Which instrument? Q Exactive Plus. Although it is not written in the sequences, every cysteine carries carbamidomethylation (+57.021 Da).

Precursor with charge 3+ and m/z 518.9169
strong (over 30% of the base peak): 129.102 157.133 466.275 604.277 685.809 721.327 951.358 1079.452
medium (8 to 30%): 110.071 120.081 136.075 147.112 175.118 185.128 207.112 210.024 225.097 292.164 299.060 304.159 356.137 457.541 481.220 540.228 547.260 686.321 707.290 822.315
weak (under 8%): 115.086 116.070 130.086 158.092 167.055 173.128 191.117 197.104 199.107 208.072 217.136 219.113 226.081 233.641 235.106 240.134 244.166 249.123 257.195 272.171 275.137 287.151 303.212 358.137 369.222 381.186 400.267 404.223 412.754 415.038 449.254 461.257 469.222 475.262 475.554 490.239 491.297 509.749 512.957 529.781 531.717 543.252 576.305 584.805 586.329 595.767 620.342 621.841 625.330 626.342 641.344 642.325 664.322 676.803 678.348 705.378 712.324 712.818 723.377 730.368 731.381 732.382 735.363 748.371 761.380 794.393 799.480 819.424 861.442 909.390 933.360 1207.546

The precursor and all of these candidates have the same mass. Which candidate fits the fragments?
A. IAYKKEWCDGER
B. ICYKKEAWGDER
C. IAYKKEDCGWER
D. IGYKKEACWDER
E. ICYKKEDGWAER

The answer is IAYKKEDCGWER, option C.

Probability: 99%
Matched peaks: 175.118 = y1, 304.159 = y2, 490.239 = y3, 547.260 = y4, 707.290 = y5, 822.315 = y6, 951.358 = y7, 1079.452 = y8, 540.228 = y8 2+, 1207.546 = y9, 604.277 = y9 2+, 685.809 = y10 2+, 457.541 = y10 3+, 721.327 = y11 2+, 481.220 = y11 3+, 185.128 = b2, 158.092 = y1-NH3, 531.717 = y8-NH3 2+, 595.767 = y9-NH3 2+, 676.803 = y10-H2O 2+, 712.324 = y11-H2O 2+, 712.818 = y11-NH3 2+, 157.133 = a2, 207.112 = int(AY-CO), 235.106 = int(AY), 257.195 = int(KK), 292.164 = int(YK), 491.297 = int(AYKK), 136.075 = imm. Y, 686.321 = y10 2+ isotope